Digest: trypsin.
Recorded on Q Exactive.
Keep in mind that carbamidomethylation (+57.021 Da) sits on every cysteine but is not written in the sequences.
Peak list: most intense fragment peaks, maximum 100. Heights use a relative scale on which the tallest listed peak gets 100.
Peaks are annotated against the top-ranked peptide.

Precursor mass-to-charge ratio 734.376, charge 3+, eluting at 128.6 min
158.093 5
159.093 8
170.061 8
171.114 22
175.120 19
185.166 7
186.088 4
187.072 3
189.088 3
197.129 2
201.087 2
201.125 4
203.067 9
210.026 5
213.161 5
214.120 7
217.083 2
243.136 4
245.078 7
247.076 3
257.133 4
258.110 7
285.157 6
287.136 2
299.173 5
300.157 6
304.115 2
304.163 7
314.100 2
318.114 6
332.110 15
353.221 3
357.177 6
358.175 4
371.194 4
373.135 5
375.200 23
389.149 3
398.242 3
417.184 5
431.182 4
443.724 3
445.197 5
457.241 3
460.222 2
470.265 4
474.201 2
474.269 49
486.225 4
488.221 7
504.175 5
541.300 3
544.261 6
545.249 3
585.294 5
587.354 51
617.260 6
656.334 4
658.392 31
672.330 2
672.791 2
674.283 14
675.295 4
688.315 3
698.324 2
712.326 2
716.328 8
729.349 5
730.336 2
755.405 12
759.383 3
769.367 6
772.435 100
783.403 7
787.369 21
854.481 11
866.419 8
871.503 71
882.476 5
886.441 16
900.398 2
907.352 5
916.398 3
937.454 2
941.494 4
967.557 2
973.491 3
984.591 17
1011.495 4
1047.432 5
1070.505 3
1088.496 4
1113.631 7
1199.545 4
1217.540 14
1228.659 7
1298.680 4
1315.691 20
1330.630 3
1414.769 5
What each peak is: {"175.12": "y(1)", "304.16": "y(2)", "375.20": "y(3)", "474.27": "y(4)", "587.35": "y(5)", "658.39": "y(6)", "772.44": "y(7)", "871.50": "y(8)", "984.59": "y(9)", "1113.63": "y(10)", "1228.66": "y(11)", "1315.69": "y(12)", "1414.77": "y(13)", "171.11": "b(2)", "417.18": "b(4)", "488.22": "b(5)", "674.28": "b(7)", "787.37": "b(8)", "886.44": "b(9)", "1088.50": "b(11)", "1217.54": "b(12)", "1330.63": "b(13)", "158.09": "y(1)-NH3", "287.14": "y(2)-NH3", "358.18": "y(3)-NH3", "457.24": "y(4)-NH3", "755.41": "y(7)-NH3", "854.48": "y(8)-NH3", "967.56": "y(9)-NH3", "941.49": "y(18)-H2O^2", "460.22": "a(5)", "185.17": "int LV-CO", "186.09": "int NA", "187.07": "int DA", "201.09": "int AE", "203.07": "int SD", "213.16": "int LV", "214.12": "int VN", "217.08": "int DE-CO", "243.14": "int EL", "245.08": "int DE", "247.08": "int MD", "258.11": "int AGE", "285.16": "int VNA", "299.17": "int NAI", "300.16": "int GEL", "314.10": "int SDE-H2O", "318.11": "int MDA", "332.11": "int SDE", "371.19": "int AGEL", "373.14": "int DAGE", "398.24": "int IVNA", "431.18": "int VSDE", "445.20": "int SDEI"}
Call: AVMDAGELVSDEIVNAIVAER - 0.99
Mods: none; Molecular formula: C93H157N25O34S; Explained intensity: 79%; Bonds covered: 17 of 20